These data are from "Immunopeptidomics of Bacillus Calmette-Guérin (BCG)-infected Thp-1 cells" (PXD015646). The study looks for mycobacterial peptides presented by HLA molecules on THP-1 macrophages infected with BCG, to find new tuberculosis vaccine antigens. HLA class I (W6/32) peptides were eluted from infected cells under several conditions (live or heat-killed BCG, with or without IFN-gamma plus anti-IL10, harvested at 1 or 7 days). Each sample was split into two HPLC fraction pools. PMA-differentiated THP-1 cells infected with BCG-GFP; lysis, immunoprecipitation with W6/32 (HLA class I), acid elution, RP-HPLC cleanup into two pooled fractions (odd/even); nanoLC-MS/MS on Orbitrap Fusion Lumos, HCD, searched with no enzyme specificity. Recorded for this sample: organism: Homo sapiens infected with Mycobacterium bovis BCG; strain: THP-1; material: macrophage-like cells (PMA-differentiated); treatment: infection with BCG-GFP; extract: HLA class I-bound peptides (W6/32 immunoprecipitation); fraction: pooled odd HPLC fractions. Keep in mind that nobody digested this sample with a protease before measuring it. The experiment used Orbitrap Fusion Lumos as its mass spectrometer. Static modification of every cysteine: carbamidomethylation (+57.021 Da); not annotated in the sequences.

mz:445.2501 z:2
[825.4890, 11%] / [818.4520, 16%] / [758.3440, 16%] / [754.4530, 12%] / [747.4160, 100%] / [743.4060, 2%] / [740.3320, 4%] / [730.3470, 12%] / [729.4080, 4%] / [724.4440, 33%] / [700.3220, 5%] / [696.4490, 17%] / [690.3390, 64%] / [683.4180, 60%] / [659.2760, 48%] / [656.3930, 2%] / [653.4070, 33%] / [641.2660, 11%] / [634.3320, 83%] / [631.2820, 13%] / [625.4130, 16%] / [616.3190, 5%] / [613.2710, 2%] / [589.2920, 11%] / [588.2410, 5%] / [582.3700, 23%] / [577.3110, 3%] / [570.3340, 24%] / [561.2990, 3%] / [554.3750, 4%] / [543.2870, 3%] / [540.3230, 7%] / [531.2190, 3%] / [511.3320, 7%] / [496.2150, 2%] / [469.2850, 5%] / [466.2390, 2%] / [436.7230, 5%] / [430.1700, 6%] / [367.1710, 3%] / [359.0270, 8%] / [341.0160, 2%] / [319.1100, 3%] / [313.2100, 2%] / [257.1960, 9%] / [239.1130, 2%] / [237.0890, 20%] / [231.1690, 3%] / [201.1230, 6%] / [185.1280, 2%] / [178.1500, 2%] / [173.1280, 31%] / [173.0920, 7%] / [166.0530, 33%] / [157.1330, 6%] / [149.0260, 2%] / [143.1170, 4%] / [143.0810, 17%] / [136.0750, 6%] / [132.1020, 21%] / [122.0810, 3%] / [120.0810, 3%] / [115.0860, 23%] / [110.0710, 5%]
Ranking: {"AALGRALAM(+15.99)": "firm, 99%"}
PTMs: oxidation on M9
Molecular formula: C37H68N12O11S
Calculated mass: 888.4851 Da
Mass error: +0.6 ppm
Matched intensity: 57%
From protein: E3 ubiquitin-protein ligase HUWE1 (HUWE1, Q7Z6Z7)
Protein positions: 2158-2166
Fragment matches: {"y7": 747.42, "y6": 634.33, "y7-CH4SO": 683.42, "b7": 653.41, "b8": 724.44, "y1": 166.05, "y6-CH4SO": 570.33, "a2": 115.09, "y2": 237.09, "a8": 696.45, "b2": 143.08, "y8": 818.45, "a7": 625.41, "y8-CH4SO": 754.45, "y2-CH4SO": 173.09, "b6": 540.32, "AL-CO internal": 157.13, "b5": 469.29, "y5": 577.31, "AL internal": 185.13}